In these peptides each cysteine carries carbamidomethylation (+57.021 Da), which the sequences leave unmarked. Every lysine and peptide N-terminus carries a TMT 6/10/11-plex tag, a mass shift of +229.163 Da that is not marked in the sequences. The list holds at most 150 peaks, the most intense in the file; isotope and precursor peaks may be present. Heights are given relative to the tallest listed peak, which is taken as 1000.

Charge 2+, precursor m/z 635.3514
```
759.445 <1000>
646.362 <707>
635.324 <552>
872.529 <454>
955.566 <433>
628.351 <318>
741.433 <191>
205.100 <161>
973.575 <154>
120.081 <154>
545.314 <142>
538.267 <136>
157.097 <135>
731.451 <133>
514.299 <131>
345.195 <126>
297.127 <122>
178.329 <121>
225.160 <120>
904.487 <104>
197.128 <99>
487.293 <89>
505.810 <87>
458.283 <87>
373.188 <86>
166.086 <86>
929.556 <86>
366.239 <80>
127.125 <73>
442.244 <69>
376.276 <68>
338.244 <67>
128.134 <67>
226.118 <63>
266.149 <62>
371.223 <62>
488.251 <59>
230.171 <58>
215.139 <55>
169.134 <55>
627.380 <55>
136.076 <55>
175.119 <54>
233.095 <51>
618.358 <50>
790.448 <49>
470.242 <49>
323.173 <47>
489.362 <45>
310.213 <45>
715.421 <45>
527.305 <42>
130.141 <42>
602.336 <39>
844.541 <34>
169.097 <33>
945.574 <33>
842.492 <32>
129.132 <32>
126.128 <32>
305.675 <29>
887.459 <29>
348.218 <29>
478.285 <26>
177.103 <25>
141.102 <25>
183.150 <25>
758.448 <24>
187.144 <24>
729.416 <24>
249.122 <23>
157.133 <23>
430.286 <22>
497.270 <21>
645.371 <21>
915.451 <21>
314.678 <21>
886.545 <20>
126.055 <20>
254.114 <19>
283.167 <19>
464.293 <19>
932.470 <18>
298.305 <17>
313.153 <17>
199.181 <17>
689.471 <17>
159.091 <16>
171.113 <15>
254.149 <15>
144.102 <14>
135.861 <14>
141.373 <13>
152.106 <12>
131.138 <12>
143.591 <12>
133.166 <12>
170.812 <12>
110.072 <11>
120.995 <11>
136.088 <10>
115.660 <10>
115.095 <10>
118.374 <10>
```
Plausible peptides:
1. DLSTLLTMF: 99%
Calculated mass: 1268.6889 Da; Precursor error: -0.5 ppm; Share of listed intensity explained: 57%; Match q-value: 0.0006; Protein: Peroxisomal targeting signal 1 receptor (PEX5, P50542); Location: 627-635; Organism: Homo sapiens; Measured neutral mass: 1268.688 Da; Residues whose order the peaks leave open: none
Fragment assignments: immonium F = 120.08, reporter = 126.13, reporter = 127.13, reporter = 128.13, reporter = 129.13, reporter = 130.14, reporter = 131.14, y1 = 166.09, TL-CO internal = 187.14, TL-H2O internal = 197.13, TM-CO internal = 205.10, TL internal = 215.14, intact tag = 230.17, TM internal = 233.10, y2 = 297.13, b1 = 345.20, a2 = 430.29, b2 = 458.28, b3-H2O = 527.31, b3 = 545.31, b4-H2O = 628.35, b4 = 646.36, a5 = 731.45, b5-H2O = 741.43, b5 = 759.45, b6 = 872.53, b7-H2O = 955.57, b7 = 973.58

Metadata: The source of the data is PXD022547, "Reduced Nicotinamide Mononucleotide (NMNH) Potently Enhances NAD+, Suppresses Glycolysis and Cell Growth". Material from Homo sapiens was analysed. The protease here was trypsin. Acquisition details: instrument Orbitrap Fusion Lumos, fragmentation HCD.